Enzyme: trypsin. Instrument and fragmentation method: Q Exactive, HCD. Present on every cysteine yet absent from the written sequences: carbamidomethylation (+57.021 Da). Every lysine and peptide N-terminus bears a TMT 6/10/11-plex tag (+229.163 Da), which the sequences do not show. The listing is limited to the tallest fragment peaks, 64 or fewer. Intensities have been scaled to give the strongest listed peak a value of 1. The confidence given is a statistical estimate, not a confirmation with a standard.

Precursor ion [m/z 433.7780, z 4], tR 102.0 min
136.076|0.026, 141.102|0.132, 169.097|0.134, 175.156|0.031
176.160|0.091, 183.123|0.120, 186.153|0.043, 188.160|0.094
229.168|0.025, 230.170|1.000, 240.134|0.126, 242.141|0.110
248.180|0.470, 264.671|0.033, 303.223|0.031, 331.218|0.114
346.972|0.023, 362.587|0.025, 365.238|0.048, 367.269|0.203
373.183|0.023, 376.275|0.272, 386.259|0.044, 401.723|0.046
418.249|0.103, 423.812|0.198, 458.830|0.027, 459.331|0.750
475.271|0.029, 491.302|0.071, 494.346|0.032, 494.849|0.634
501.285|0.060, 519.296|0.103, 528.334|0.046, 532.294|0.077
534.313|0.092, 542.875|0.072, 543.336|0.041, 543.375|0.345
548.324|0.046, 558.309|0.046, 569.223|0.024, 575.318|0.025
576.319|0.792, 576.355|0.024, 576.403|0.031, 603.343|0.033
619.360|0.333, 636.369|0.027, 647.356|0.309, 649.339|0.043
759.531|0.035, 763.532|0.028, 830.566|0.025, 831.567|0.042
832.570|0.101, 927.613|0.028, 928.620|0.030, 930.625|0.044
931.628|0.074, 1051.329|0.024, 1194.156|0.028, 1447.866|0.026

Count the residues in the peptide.
11 residues in total.

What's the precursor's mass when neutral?
It is 1731.083 Da, since (m/z − 1.00728) × 4 gives that value.

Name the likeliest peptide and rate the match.
- TSTGAPAAIKK | 0.99

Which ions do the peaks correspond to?
230.170 is cleaved tag; 576.319 is b4; 459.331 is y4^2; 494.849 is y5^2; 543.375 is y6^2; 619.360 is a5; 647.356 is b5; 376.275 is y1; 367.269 is y2^2; 423.812 is y3^2; 169.097 is internal AP; 141.102 is internal AP-CO; 240.134 is internal APA; 331.218 is b1; 519.296 is b3; 418.249 is b2; 491.302 is a3; 501.285 is b3-H2O; 558.309 is b4-H2O; 548.324 is a4; 303.223 is a1; 362.587 is y6^3

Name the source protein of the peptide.
Macrophage-capping protein (CAPG, P40121), residues 128 to 138.

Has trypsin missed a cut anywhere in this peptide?
The peptide has 1, after K10.

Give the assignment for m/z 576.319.
The peak at m/z 576.319 is b4: the first 4 residues (TSTG), charge 1+.